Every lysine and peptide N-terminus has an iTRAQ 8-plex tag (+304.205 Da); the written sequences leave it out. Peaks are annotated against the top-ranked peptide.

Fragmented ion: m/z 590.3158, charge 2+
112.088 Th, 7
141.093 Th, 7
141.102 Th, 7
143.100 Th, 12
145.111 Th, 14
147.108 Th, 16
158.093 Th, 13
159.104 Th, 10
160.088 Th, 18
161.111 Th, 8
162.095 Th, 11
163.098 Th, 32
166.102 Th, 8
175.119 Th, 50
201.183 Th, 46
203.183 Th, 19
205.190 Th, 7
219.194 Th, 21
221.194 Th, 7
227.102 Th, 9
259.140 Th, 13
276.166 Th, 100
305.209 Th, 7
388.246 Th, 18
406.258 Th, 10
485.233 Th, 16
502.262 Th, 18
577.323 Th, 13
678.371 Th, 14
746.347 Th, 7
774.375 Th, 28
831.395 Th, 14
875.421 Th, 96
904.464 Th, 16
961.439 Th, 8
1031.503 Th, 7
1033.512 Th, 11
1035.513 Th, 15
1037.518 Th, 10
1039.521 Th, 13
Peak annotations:
175.119: y_1 +R
276.166: y_2 +T
502.262: y_4 +PE
774.375: y_7 +GNT
406.258: b_1 +T
577.323: b_3 +GN
678.371: b_4 +T
904.464: b_6 +PE
158.093: y_1-NH3
259.140: y_2-NH3
485.233: y_4-NH3
112.088: imm(R-NH3)
Candidate: TGNTPETR
Assignment confidence: firm
Chemical formula: C41[13C]7H82N15[15N]O18; Calculated monoisotopic mass: 1178.6198 Da; Share of listed intensity explained: 40%; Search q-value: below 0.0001; Order not shown by the fragments: G2-N3, P5-E6

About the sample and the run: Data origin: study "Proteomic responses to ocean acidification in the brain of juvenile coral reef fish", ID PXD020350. Derived from Acanthochromis polyacanthus. The sample: material: whole brain; time: juvenile, 5 weeks old; extract: protein, tryptic peptides, SCX fractionated; mixed channels: control and elevated CO2 (short-term, long-term, inter-generational) for sensitive and tolerant parental phenotypes. Proteins were subjected to digestion with trypsin. Instrument: Q Exactive HF.